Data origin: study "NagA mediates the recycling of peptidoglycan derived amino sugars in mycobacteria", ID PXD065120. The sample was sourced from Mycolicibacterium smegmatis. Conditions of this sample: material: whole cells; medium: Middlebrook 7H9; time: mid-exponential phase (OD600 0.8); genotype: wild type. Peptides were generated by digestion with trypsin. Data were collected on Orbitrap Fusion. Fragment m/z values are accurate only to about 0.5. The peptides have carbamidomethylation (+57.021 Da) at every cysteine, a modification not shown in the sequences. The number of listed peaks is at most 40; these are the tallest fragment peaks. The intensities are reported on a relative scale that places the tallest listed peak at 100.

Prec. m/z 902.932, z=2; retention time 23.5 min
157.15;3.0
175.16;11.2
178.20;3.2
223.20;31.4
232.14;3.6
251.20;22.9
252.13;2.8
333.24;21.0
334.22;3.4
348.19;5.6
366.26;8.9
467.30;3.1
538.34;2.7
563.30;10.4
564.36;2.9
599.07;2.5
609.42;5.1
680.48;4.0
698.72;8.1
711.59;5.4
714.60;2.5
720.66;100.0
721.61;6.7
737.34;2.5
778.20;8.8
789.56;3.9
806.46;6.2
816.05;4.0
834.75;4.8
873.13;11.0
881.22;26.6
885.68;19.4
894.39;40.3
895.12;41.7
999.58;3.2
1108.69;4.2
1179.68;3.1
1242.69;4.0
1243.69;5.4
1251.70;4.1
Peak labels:
| m/z | ion |
|---|---|
| 175.16 | y1 |
| 232.14 | y2 |
| 333.24 | y3 |
| 563.30 | y5 |
| 806.46 | y7 |
| 599.07 | y10++ |
| 720.66 | y13++ |
| 778.20 | y14++ |
| 251.20 | b2 |
| 366.26 | b3 |
| 467.30 | b4 |
| 538.34 | b5 |
| 609.42 | b6 |
| 680.48 | b7 |
| 999.58 | b9 |
| 1242.69 | b11 |
| 816.05 | b15++ |
| 157.15 | y1-H2O |
| 1108.69 | y9-NH3 |
| 1179.68 | y10-NH3 |
| 711.59 | y13-H2O++ |
| 348.19 | b3-H2O |
| 223.20 | a2 |
| 894.39 | precursor-H2O++ |
| 564.36 | y5 isotope |
Rank 1: HIDTAAAYRNETETGR
Confidence: 0.99
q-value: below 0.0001; Protein: Aldo-keto reductase MSMEG_2408/MSMEI_2347 (MSMEG_2408, A0QV10)